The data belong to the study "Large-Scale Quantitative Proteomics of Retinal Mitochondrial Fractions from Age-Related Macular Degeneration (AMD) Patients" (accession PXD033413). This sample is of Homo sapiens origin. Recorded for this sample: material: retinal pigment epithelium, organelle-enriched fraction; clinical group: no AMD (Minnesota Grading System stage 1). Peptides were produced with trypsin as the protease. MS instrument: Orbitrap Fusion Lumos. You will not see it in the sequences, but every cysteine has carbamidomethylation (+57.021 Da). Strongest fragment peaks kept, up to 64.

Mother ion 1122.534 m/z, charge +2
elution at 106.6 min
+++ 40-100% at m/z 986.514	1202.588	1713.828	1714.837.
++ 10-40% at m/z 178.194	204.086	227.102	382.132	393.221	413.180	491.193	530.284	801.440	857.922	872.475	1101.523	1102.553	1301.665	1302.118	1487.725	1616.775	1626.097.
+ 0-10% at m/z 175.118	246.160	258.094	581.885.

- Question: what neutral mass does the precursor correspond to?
  That works out to 2243.053 Da: (m/z − 1.00728) × 2.

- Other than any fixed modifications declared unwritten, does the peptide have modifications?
  No reportable modification.

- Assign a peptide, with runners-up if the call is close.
  ADGSSLPEWVTDNAGTLHFAR
Certainty: 0.99
Other contenders: n/a

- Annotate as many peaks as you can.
  175.118: y1; 227.102: internal PE; 246.160: y2; 393.221: y3; 413.180: internal PEW; 530.284: y4; 801.440: y7; 872.475: y8; 986.514: y9; 1101.523: y10; 1202.588: y11; 1301.665: y12; 1487.725: y13; 1616.775: y14; 1713.828: y15; 1714.837: y15 13C

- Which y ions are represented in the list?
  y1, y2, y3, y4, y7, y8, y9, y10, y11, y12, y13, y14 and y15.

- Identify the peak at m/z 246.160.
  The signal at m/z 246.160 is annotated y2: the last 2 residues (AR), charge 1+.

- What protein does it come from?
  Inactive tyrosine-protein kinase 7 (PTK7, Q13308), residues 539 to 559.